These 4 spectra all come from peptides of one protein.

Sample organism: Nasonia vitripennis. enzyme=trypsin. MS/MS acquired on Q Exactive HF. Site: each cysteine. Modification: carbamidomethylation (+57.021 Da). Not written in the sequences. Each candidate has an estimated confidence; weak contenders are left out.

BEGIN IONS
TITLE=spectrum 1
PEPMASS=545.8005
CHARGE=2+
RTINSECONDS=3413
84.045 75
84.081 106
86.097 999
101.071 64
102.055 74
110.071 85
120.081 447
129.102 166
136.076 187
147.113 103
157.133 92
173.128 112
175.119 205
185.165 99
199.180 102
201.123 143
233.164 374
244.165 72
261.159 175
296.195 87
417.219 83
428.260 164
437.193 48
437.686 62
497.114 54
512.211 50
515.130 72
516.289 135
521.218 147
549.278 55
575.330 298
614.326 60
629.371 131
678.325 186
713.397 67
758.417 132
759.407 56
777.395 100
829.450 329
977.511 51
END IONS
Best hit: LSLVELM(ox)NR
Confidence: 0.99
Ions assigned:
84.045  Imm-E-H2O
86.097  Imm-L/I
102.055  Imm-E
173.128  a2
175.119  y1
201.123  b2
296.195  b3-H2O
549.278  y4
614.326  y5-CH4SO
678.325  y5
713.397  y6-CH4SO
777.395  y6
977.511  y8

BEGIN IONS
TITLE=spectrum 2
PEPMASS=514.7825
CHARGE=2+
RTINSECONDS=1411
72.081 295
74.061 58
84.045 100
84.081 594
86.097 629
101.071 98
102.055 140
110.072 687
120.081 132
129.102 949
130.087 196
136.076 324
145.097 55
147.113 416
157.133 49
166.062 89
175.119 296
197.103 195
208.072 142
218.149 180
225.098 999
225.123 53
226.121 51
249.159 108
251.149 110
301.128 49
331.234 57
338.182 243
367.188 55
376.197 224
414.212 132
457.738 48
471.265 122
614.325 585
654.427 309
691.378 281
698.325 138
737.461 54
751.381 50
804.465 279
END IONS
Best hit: SHIMSAALAK
Confidence: 0.99
Ions assigned:
84.081  Imm-K-NH3
86.097  Imm-L/I
110.072  Imm-H
129.102  y1-H2O
130.087  y1-NH3
147.113  y1
197.103  a2
218.149  y2
225.098  b2
251.149  internal-HI
331.234  y3
338.182  b3
471.265  y9++
691.378  y7
698.325  b7
804.465  y8

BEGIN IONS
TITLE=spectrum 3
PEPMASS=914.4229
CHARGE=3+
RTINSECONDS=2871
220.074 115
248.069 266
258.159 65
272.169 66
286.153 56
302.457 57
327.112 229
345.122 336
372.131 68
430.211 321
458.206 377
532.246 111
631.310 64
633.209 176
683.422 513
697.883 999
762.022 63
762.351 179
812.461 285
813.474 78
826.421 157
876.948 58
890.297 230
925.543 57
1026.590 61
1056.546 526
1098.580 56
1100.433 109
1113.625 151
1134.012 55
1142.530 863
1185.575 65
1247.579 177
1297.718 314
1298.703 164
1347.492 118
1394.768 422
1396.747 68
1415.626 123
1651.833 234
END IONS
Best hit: CSPIPNCCTPCPPSSTIEPVSKPR
Confidence: 0.99
Ions assigned:
220.074  a2
248.069  b2
272.169  y2
327.112  b3-H2O
345.122  b3
372.131  internal-PNC
430.211  a4
458.206  b4
633.209  internal-PNCCT
683.422  y6
697.883  y13++
812.461  y7
826.421  y15++
876.948  y16++
925.543  y8
1026.590  y9
1113.625  y10
1134.012  y20-NH3++
1142.530  y20++
1297.718  y12
1347.492  b11
1394.768  y13
1651.833  y15
Probably co-isolated: WVQDDEPSGAIVQDNR, charge 2, m/z 914.93; its peaks: b2 286.153, y4 532.246, y5 631.310, y10 1056.546, y11 1185.575, y13 1415.626

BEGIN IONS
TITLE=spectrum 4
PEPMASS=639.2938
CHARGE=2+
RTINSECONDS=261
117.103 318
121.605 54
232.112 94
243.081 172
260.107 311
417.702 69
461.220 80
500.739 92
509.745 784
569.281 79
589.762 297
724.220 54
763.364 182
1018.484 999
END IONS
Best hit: VCPSAGHHQER
Confidence: 0.99
Ions assigned:
232.112  a2
260.107  b2
417.702  y7++
461.220  y8++
500.739  y9-H2O++
509.745  y9++
569.281  y4
589.762  y10++
763.364  y6
1018.484  y9

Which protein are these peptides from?
Uncharacterized protein (A0A7M7HBD0).

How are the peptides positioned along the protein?
LSLVELMNR (257-265), SHIMSAALAK (390-399), CSPIPNCCTPCPPSSTIEPVSKPR (473-496), VCPSAGHHQER (551-561).

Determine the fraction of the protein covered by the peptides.
In residues: 54 of 618, or 9%.